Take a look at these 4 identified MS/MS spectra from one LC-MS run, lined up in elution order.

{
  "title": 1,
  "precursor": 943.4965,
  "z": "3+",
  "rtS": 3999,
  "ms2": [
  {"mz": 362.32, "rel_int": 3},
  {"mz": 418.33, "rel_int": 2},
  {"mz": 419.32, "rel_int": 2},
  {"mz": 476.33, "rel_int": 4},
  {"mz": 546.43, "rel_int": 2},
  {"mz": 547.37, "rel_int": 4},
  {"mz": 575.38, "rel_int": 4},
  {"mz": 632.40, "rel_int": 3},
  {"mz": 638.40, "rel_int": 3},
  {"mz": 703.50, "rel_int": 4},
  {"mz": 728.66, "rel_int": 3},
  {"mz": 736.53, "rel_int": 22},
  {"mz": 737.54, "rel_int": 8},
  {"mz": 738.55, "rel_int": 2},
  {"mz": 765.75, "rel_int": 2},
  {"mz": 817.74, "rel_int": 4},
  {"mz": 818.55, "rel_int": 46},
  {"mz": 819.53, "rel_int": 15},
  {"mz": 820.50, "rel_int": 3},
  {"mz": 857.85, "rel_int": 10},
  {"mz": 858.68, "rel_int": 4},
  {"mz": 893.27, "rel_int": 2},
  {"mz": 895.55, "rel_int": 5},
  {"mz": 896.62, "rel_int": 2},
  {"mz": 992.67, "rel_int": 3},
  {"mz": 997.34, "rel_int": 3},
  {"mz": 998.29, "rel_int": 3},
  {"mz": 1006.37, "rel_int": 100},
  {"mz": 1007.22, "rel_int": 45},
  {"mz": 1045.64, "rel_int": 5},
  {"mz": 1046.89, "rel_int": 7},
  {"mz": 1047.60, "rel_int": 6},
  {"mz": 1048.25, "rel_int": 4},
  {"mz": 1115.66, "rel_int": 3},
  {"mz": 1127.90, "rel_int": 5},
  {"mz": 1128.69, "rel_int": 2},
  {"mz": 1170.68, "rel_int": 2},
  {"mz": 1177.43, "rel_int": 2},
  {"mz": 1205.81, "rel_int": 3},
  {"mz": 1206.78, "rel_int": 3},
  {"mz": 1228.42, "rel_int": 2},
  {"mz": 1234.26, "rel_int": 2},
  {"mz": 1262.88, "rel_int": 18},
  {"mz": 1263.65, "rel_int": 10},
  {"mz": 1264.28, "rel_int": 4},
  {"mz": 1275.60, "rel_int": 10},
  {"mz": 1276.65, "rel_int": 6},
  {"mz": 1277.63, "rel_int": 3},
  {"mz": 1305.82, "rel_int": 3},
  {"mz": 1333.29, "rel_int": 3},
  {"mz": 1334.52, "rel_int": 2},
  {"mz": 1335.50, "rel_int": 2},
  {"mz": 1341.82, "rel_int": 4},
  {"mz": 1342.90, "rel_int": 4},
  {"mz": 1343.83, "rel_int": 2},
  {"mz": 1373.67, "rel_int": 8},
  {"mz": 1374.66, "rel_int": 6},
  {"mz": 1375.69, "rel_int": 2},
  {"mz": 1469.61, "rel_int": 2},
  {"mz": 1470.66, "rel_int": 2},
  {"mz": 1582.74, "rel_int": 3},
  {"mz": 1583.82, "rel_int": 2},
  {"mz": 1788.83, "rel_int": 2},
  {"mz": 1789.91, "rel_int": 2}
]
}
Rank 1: (itraq8)-GGGVGADPAEALRPAC(cam)PPDYTLALR [99%]
What each peak is: 1006.37 [y18++] | 818.55 [b7+] | 736.53 [y6+] | 1262.88 [b23-NH3++] | 819.53 [b7+ isotope] | 857.85 [y15++] | 737.54 [y6+ isotope] | 1373.67 [y12+] | 1374.66 [y12+ isotope] | 1045.64 [y9+] | 1127.90 [y21++] | 476.33 [b3+] | 547.37 [a4+] | 575.38 [b4+] | 703.50 [b6+] | 1115.66 [b10+] | 728.66 [b13++] | 632.40 [b5+] | 362.32 [b1+] | 1234.26 [y24++]

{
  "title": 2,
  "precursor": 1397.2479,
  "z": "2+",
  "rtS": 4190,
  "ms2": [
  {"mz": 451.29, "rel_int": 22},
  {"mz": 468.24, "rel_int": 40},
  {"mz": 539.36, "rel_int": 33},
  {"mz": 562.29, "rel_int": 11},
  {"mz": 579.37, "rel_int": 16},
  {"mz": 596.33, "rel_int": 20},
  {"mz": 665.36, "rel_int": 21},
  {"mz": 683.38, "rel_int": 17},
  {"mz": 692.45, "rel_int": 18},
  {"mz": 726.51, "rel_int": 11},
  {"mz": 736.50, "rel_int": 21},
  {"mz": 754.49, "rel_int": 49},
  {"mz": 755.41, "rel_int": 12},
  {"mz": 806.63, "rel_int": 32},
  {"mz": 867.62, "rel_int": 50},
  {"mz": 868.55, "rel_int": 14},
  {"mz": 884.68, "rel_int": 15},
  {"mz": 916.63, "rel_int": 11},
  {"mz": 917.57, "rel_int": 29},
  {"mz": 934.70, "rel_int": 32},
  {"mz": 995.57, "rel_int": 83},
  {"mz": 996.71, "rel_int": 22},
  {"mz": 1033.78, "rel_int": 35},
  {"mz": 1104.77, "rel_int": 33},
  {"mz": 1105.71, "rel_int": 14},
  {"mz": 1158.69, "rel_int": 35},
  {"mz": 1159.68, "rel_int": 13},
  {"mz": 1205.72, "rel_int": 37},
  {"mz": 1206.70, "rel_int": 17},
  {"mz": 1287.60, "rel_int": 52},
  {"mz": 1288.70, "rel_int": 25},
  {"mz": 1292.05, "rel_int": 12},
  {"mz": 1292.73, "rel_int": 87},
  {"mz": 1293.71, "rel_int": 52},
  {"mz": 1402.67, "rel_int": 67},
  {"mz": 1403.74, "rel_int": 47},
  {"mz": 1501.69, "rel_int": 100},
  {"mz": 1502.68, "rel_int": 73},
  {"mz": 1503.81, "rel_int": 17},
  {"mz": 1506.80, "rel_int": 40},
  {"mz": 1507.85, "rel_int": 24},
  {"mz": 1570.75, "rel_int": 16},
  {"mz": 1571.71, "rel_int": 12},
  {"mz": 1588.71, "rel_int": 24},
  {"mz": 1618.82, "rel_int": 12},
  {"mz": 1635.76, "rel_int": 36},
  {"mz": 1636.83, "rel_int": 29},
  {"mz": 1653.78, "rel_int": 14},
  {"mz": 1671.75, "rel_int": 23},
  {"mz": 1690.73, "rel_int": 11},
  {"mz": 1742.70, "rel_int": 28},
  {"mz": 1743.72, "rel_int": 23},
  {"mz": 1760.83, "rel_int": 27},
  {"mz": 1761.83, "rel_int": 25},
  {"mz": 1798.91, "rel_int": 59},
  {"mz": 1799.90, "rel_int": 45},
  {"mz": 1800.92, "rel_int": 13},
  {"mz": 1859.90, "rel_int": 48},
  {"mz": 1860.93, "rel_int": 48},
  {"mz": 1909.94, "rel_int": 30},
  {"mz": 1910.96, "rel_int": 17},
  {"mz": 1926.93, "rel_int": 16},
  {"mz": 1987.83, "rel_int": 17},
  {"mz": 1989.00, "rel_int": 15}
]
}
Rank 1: (itraq8)-YAGSALQYEDVSTAVQNLQK(itraq8) [99%]
What each peak is: 1501.69 [b11+] | 1292.73 [y9+] | 995.57 [b7+] | 1502.68 [b11+ isotope] | 1402.67 [b10+] | 1798.91 [y13+] | 1293.71 [y9+ isotope] | 1287.60 [b9+] | 867.62 [b6+] | 754.49 [b5+] | 1860.93 [b15+ isotope] | 1859.90 [b15+] | 1403.74 [b10+ isotope] | 1799.90 [y13+ isotope] | 1506.80 [y11+] | 468.24 [b1+] | 1205.72 [y8+] | 1635.76 [y12+] | 1033.78 [y6+] | 1158.69 [b8+] | 539.36 [b2+] | 1104.77 [y7+] | 806.63 [y4+] | 934.70 [y5+] | 1636.83 [y12+ isotope] | 917.57 [y5-NH3+] | 1760.83 [b14+] | 1288.70 [b9+ isotope] | 1761.83 [b14+ isotope] | 1507.85 [y11+ isotope] | 1588.71 [b12+] | 1671.75 [b13-H2O+] | 996.71 [b7+ isotope] | 451.29 [y1+] | 736.50 [b5-H2O+] | 665.36 [b4-H2O+] | 596.33 [b3+] | 692.45 [y3+] | 683.38 [b4+] | 1987.83 [b16+] | 1206.70 [y8+ isotope] | 579.37 [y2+] | 1570.75 [b12-H2O+] | 1926.93 [y14+] | 1989.00 [b16+ isotope] | 868.55 [b6+ isotope] | 1105.71 [y7+ isotope] | 1159.68 [b8+ isotope] | 755.41 [b5+ isotope] | 1618.82 [y12-NH3+] | 916.63 [y5-H2O+] | 562.29 [y2-NH3+] | 726.51 [a5+]

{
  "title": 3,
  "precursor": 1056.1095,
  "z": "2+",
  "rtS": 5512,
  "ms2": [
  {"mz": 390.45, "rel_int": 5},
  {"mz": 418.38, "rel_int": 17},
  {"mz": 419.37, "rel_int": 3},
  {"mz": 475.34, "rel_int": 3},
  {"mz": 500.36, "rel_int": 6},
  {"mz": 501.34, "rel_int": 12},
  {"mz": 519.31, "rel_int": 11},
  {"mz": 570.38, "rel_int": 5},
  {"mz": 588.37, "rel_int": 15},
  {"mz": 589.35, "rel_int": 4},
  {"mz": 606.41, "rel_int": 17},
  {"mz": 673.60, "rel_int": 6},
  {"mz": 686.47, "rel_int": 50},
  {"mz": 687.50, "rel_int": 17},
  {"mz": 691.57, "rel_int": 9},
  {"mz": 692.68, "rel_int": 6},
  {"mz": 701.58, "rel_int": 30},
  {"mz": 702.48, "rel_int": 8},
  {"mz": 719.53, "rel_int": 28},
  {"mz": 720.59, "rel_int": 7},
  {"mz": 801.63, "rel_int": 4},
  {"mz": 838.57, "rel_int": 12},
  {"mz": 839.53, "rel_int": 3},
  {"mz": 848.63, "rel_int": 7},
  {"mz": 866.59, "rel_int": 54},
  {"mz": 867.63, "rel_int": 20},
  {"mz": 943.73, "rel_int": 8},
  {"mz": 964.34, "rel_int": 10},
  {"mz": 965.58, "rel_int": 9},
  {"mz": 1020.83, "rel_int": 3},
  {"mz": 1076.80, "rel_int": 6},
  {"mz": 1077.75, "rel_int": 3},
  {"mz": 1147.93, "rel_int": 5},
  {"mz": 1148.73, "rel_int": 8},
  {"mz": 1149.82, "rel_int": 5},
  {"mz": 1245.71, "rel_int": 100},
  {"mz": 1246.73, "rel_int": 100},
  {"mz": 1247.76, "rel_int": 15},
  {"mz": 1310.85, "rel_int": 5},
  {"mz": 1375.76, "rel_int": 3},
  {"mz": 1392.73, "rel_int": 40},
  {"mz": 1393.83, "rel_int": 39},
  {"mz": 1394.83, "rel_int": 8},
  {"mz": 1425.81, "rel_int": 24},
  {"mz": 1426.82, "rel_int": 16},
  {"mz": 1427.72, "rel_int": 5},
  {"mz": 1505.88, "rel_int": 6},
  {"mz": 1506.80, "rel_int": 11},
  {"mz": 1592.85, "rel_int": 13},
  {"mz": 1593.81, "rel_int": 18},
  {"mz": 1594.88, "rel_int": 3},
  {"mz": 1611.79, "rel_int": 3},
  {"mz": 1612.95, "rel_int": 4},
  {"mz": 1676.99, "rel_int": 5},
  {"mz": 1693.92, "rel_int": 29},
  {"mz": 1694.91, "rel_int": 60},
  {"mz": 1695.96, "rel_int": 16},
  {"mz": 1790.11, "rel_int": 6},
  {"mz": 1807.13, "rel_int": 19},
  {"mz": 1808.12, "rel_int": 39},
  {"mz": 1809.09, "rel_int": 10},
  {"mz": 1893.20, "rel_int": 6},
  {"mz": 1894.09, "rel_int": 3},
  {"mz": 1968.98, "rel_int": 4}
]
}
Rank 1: (itraq8)-LTSLFPIAYDGEVLLR [99%]
What each peak is: 1245.71 [y11+] | 866.59 [b5+] | 686.47 [y6+] | 1392.73 [y12+] | 1393.83 [y12+ isotope] | 701.58 [b4-H2O+] | 1693.92 [y15+] | 719.53 [b4+] | 1425.81 [b10+] | 867.63 [b5+ isotope] | 1593.81 [b12-H2O+] | 606.41 [b3+] | 418.38 [b1+] | 687.50 [y6+ isotope] | 1426.82 [b10+ isotope] | 588.37 [b3-H2O+] | 1592.85 [y14+] | 838.57 [a5+] | 501.34 [b2-H2O+] | 519.31 [b2+] | 691.57 [a4+] | 1148.73 [y10+] | 720.59 [b4+ isotope] | 848.63 [b5-H2O+] | 1076.80 [b7+] | 500.36 [y4+] | 1505.88 [y13+] | 1147.93 [b8+] | 1149.82 [y10+ isotope] | 390.45 [a1+] | 1310.85 [b9+] | 1676.99 [y15-NH3+] | 801.63 [y7+] | 1612.95 [b12+ isotope] | 419.37 [b1+ isotope] | 1077.75 [b7+ isotope] | 1611.79 [b12+] | 1375.76 [y12-NH3+]

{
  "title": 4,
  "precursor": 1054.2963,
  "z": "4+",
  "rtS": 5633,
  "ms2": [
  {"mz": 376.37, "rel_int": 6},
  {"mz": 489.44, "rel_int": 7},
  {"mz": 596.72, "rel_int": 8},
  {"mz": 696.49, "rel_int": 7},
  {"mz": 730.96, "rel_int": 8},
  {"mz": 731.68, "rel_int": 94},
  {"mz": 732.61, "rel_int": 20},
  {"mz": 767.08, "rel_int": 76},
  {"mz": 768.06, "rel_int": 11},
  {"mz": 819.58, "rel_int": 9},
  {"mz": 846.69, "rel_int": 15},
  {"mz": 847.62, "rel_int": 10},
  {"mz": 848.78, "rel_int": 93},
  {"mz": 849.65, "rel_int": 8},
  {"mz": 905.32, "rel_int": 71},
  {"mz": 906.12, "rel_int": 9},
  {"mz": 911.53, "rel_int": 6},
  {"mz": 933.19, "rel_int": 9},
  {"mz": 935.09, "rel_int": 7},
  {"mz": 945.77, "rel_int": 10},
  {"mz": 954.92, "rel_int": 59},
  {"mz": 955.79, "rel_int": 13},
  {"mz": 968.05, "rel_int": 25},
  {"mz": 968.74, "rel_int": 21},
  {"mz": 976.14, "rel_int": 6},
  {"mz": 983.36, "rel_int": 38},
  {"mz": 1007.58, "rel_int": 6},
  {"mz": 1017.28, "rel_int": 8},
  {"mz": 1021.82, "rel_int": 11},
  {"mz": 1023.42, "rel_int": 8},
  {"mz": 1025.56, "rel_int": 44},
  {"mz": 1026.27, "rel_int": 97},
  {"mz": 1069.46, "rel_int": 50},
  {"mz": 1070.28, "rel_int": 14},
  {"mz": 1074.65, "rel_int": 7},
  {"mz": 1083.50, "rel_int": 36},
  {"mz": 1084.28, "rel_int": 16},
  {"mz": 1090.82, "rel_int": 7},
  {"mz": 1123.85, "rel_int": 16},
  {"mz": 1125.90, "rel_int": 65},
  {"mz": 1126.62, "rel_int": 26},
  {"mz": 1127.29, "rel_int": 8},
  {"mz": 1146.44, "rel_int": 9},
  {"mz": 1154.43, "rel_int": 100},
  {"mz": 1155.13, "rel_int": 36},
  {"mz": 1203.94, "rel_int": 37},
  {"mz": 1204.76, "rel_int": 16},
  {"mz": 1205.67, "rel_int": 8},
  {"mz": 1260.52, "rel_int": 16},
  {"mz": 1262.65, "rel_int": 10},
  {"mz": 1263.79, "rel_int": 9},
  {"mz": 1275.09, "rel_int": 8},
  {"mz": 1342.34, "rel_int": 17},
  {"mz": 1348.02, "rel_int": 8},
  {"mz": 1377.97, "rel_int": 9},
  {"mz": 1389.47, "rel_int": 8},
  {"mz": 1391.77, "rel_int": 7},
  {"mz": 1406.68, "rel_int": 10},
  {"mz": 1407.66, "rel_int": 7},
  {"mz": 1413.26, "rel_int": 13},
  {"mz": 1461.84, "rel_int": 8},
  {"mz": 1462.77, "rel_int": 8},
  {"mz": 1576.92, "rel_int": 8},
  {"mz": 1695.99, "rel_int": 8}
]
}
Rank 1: (itraq8)-ALC(cam)GLTEAAAQAAYLVGISDPNSQAGHQGLVDPIQFAR [90%]
What each peak is: 1154.43 [y22++] | 731.68 [y6+ or b12++] | 767.08 [b13++] | 1125.90 [y21++] | 1069.46 [y20++] | 1025.56 [y19++] | 1203.94 [y23++] | 1083.50 [b19++] | 968.05 [y18++] | 1260.52 [y24++] | 846.69 [y7+] | 847.62 [y7+ isotope] | 1262.65 [b10+] | 1263.79 [b10+ isotope] | 819.58 [b5+] | 1389.47 [b25++] | 1461.84 [b12+] | 1462.77 [b12+ isotope] | 1695.99 [b14+] | 489.44 [b2+] | 376.37 [b1+]

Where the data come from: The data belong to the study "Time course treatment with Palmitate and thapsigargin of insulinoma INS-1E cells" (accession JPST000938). organism=Rattus rattus. The sample: material: INS-1E insulinoma cells; strain: INS-1E. Proteins were proteolysed with trypsin. Recorded with CID fragmentation (instrument: LTQ Orbitrap Velos). Expect fragment mass errors of up to 0.5 m/z.